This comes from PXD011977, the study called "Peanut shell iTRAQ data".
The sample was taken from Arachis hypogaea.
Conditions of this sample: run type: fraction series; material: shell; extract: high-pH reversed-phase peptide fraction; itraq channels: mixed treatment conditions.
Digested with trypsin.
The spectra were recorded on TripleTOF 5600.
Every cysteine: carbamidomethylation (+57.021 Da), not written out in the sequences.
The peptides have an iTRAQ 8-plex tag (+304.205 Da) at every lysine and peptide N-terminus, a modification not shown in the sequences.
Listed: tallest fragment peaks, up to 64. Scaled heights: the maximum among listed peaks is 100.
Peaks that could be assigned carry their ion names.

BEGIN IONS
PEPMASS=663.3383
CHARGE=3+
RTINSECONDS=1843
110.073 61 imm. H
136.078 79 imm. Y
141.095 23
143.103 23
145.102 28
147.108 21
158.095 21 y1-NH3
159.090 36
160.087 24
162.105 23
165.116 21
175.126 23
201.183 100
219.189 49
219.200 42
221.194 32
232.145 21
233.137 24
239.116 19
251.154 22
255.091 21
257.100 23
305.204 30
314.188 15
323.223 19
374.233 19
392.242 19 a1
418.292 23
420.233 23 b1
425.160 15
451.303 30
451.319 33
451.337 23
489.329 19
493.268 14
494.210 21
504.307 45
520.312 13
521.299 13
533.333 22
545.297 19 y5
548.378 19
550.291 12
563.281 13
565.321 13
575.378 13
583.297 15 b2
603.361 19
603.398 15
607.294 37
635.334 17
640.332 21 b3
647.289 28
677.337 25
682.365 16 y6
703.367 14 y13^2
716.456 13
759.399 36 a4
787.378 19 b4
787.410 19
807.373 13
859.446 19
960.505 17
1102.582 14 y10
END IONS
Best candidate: DYGFVTFATHEAAVR
Confidence: firm
PTMs: only the fixed ones | Elemental formula: C84[13C]7H134N23[15N]O26 | Calculated mass: 1987.0106 Da | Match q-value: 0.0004 | Residues the ladder does not order: T6-T9, E11-R15